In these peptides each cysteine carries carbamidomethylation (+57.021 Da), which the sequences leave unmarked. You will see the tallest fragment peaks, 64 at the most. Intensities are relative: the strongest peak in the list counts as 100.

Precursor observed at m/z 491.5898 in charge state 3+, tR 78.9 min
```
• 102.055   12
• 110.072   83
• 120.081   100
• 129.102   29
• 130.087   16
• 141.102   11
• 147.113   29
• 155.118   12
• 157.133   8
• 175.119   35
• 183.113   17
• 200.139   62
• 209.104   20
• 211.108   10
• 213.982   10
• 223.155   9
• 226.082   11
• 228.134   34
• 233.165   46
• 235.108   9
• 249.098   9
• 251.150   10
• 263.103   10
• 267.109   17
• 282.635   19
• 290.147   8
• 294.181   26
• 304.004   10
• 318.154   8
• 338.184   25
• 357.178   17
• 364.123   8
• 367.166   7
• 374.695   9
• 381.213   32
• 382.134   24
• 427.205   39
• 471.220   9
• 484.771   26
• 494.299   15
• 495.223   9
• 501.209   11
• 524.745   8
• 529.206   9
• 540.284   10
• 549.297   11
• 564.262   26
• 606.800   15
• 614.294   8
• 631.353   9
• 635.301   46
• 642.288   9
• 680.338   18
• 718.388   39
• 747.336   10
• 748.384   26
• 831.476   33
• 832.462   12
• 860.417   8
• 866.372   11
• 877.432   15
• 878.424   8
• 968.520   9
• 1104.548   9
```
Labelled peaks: immonium F (120.081); immonium H (110.072); a2 (233.165); y6 (718.388); y7 (831.476); y3 (381.213); y1-18 (129.102); y1 (147.113); y2 (294.181); y8(2+) (484.771); int. HLS (338.184); int. DEH (382.134); y11(2+) (680.338); int. EH (267.109); y1-17 (130.087); y4 (494.299); y10(2+) (606.800); immonium E (102.055); y9(2+) (549.297); int. HL (251.150); y9-18(2+) (540.284); int. FD (263.103); y5 (631.353); int. HL-28 (223.155); int. EH-18 (249.098); int. FDEH (529.206); b5 (642.288); int. SF (235.108); int. DEHL (495.223); y8 (968.520); int. DEH-18 (364.123); a5 (614.294)
Possible peptides:
1. LFDEHLSHLSFK (0.99)
Calculated monoisotopic mass: 1471.7460 Da
Mass error: +1.1 ppm
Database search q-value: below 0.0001
Neutral mass: 1471.748 Da
Order taken from the database: none

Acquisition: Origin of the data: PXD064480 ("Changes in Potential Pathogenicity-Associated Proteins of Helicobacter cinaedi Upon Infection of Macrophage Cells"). The sample material stems from Helicobacter cinaedi CCUG 18818 = ATCC BAA-847. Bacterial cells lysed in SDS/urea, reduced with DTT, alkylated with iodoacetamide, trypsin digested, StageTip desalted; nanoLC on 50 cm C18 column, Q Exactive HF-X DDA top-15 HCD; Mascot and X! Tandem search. Cleaved with trypsin.